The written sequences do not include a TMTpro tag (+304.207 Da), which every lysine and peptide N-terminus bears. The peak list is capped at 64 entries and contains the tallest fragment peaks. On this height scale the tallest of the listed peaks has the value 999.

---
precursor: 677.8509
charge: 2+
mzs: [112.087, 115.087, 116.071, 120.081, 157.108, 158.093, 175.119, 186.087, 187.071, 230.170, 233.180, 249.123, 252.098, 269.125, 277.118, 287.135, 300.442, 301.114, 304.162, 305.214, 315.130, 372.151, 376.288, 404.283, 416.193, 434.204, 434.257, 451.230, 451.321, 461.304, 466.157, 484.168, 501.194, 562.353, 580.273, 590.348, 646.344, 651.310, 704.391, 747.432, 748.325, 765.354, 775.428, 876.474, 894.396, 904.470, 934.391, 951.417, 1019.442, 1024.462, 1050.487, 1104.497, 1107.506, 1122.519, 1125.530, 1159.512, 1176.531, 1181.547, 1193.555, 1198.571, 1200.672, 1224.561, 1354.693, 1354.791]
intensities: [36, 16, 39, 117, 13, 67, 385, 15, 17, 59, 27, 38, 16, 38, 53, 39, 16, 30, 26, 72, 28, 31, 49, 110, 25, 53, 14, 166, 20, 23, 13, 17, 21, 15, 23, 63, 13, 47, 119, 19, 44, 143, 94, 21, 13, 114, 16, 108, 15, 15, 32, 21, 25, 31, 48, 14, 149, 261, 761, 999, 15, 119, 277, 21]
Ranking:
* VGENAEFER, high, 99%
Modifications: only the fixed ones | Chemical formula: C52[13C]7H92N14[15N]2O20 | Explained intensity: 44% | Organism: Homo sapiens | Peptide ends: one end was not made by the enzyme
Ion assignments: {"112.087": "R-17 immonium", "120.081": "F immonium", "157.108": "y1-18", "158.093": "y1-17", "175.119": "y1", "287.135": "y2-17", "301.114": "internal GEN", "304.162": "y2", "305.214": "cleaved tag", "315.130": "internal ENA", "372.151": "internal GENA", "376.288": "a1", "404.283": "b1", "434.204": "y3-17", "451.230": "y3", "461.304": "b2", "562.353": "a3", "580.273": "y4", "590.348": "b3", "651.310": "y5", "704.391": "b4", "747.432": "a5", "748.325": "y6-17", "765.354": "y6", "775.428": "b5", "876.474": "a6", "894.396": "y7", "904.470": "b6", "934.391": "y8-17", "951.417": "y8", "1354.693": "precursor"}

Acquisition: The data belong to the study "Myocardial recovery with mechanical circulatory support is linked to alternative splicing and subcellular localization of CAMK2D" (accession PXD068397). Species: Homo sapiens. The study seeks molecular signatures of myocardial recovery (reverse remodeling) after left ventricular assist device support in heart failure. Paired pre- and post-LVAD myocardial samples from responders and non-responders, plus non-failing control hearts, were profiled by RNA-seq and TMT proteomics and phosphoproteomics, with follow-up in rodent cardiomyocytes and engineered heart tissues. The sample was digested using trypsin. Spectra from Q Exactive HF-X. Fragment m/z values are singly charged equivalents where a charge could be assigned, and as recorded otherwise.